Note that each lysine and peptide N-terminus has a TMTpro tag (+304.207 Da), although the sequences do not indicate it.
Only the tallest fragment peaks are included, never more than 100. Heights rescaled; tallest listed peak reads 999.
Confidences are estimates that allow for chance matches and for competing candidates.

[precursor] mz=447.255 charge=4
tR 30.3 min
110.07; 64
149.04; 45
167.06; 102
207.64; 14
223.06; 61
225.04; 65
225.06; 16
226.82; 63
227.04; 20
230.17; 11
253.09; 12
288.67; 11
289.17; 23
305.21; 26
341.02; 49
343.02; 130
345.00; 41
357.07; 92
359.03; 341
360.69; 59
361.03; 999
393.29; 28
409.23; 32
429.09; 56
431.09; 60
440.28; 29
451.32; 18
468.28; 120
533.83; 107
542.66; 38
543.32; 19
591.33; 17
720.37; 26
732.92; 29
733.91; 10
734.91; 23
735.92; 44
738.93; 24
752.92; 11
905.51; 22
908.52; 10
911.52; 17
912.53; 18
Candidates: {"YHDPQKPHR": 0.98}
Explained intensity: 16% | Cleavages seen: 4 of 8 | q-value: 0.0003 | Protein match: Hypothetical metallo hydrolase (Bd2858, Q6MJC3) | Protein positions: 34-42 | Organism: Bdellovibrio bacteriovorus | Observed mass: 1784.991 Da
Peak labels:
| m/z | ion |
|---|---|
| 110.07 | H immonium |
| 305.21 | whole tag |
| 360.69 | b3 2+ |
| 409.23 | y3 |
| 440.28 | a1 |
| 468.28 | b1 |
| 533.83 | y6 2+ |
| 591.33 | y7 2+ |
| 720.37 | b3 |

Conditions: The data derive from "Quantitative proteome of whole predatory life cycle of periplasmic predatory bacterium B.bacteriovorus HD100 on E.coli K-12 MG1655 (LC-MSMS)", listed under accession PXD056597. The sample comes from Bdellovibrio bacteriovorus HD100. Proteins were subjected to digestion with trypsin. Acquisition was done on Orbitrap Fusion Lumos.